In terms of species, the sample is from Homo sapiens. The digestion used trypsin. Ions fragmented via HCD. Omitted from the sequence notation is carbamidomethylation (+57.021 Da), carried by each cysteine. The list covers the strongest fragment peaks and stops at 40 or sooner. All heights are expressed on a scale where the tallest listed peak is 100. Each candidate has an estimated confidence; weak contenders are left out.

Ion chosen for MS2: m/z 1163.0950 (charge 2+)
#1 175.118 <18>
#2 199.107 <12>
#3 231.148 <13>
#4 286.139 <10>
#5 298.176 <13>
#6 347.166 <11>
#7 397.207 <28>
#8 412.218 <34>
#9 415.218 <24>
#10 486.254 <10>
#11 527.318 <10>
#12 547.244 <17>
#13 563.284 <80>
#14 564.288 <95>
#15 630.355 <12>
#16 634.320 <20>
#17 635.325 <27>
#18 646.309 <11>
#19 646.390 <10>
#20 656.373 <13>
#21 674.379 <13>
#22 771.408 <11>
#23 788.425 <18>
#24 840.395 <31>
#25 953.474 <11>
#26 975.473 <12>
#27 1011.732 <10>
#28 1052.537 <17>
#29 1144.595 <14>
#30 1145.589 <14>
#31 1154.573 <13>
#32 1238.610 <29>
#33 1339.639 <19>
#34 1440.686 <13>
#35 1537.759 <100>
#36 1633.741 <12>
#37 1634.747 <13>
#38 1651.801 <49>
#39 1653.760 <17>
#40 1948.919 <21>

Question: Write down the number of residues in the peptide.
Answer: A total of 22 residues.

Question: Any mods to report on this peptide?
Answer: No, none to report.

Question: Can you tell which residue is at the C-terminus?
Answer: Arginine (R).

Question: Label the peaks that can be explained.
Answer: 175.12 [y1] | 347.17 [y3] | 547.24 [y5] | 646.31 [y6] | 840.40 [y8] | 953.47 [y9] | 1052.54 [y10] | 1238.61 [y12] | 1339.64 [y13] | 1440.69 [y14] | 1537.76 [y15] | 1651.80 [y16] | 674.38 [b6] | 788.43 [b7] | 1144.60 [b11] | 1634.75 [y16-NH3] | 656.37 [b6-H2O] | 771.41 [b7-NH3] | 564.29 [b11-NH3²⁺] | 646.39 [a6] | 1154.57 [p-NH3²⁺] | 199.11 [int(PT)] | 286.14 [int(GEV)] | 298.18 [int(PTV)] | 412.22 [int(PTVN)] | 1145.59 [b11 iso1]

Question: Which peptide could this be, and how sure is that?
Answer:
* KTFPTVNPTTGEVIGHVAEGDR (0.99)

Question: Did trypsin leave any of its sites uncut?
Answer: 1: after K1.

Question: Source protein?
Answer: Aldehyde dehydrogenase X, mitochondrial (ALDH1B1, P30837), residues 52 to 73.

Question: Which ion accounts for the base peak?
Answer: The signal at m/z 1537.759 is annotated y15: the last 15 residues (PTTGEVIGHVAEGDR), charge 1+.